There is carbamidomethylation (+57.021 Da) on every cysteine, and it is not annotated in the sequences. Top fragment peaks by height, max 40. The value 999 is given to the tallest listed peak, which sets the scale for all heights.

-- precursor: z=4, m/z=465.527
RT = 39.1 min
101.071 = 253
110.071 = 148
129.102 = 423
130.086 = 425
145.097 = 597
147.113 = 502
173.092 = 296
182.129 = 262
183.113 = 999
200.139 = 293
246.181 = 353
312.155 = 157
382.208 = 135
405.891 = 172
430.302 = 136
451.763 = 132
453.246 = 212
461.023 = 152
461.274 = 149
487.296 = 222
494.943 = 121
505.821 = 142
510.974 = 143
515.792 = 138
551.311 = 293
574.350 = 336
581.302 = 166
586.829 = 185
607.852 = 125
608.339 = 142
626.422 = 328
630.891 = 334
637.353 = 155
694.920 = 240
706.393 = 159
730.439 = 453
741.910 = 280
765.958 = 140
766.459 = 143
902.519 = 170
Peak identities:
mz,ion
147.113,y1 +K
246.181,y2 +V
430.302,y4 +AI
626.422,y6 +PV
505.821,y9 2+ +LRD
574.350,y10 2+ +H
630.891,y11 2+ +L
694.920,y12 2+ +Q
730.439,y13 2+ +A
487.296,y13 3+
765.958,y14 2+ +A
510.974,y14 3+
129.102,y1-H2O
130.086,y1-NH3
312.155,b3-NH3
382.208,b4-H2O
453.246,b5-H2O
581.302,b6-H2O
551.311,b10-NH3 2+
706.393,b13-H2O 2+
741.910,b14-H2O 2+
101.071,a1
200.139,a2
461.023,prec-H2O 4+
461.274,prec-NH3 4+
145.097,int. TA-CO
173.092,int. TA
110.071,imm H
766.459,y14 2+ isotope
Best candidate: QVTAAQLHLRDPVAIVK
How sure: very strong
Modifications: none
Matched intensity: 75%
Backbone bonds with an ion: 10 of 16
From protein: Large ribosomal subunit protein uL13m (MRPL13, Q9BYD1)
Protein's organism: Homo sapiens
Order not fixed by the main ion series: Q1-T3, L9-D11, P12-V13, A14-I15

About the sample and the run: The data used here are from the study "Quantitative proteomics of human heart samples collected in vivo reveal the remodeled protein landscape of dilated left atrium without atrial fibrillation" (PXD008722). This one is from Homo sapiens. Recorded for this sample: material: right atrium biopsy; clinical group: mitral valve regurgitation; fraction: 2. Digestion was done with trypsin. Fragment spectra were generated by HCD and measured on Q Exactive.